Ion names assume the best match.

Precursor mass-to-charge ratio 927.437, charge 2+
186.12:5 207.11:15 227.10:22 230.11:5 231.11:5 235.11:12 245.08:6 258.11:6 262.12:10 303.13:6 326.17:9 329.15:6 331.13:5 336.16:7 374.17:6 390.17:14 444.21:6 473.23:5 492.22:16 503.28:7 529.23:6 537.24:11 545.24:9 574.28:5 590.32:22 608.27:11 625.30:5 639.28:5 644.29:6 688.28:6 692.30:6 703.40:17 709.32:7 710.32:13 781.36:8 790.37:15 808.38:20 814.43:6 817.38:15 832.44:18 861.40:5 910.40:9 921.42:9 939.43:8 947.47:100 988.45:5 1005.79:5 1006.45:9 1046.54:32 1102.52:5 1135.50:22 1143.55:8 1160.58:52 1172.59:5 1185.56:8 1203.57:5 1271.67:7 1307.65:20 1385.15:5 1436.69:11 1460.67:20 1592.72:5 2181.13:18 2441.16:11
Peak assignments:
- int. TQ, 230.11
- int. DE, 245.08
- int. QE, 258.11
- int. FN, 262.12
- int. NVD, 329.15
- int. SNE, 331.13
- int. ELSN, 444.21
- y4, 503.28
- b5-H2O, 529.23
- y5, 590.32
- y6, 703.40
- y7-H2O, 814.43
- y7, 832.44
- y8, 947.47
- y9, 1046.54
- y10-NH3, 1143.55
- y10, 1160.58
- y11, 1307.65
- y12, 1436.69
Possible sequences: {"STTQEFNVDELSNELK": "90%"}
Modified residues: none; Elemental formula: C78H124N20O32; Calculated monoisotopic mass: 1852.8691 Da; Backbone bonds with an ion: 9 of 15; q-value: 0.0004; From protein: Reticulon-like protein 1 (RTN1, Q04947); Residues: 265-280; Neutral mass: 1852.859 Da; Termini: one end was not made by the enzyme; Stretches of unproven order: S1-Q4, N13-K16

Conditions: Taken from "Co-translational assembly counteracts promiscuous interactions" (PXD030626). This one is from Saccharomyces cerevisiae. Sample details: material: affinity pull-down eluate. Proteins were proteolysed with trypsin. Instrument = Orbitrap Fusion Lumos. Fragments with a clear isotope pattern were recalculated as singly charged ions.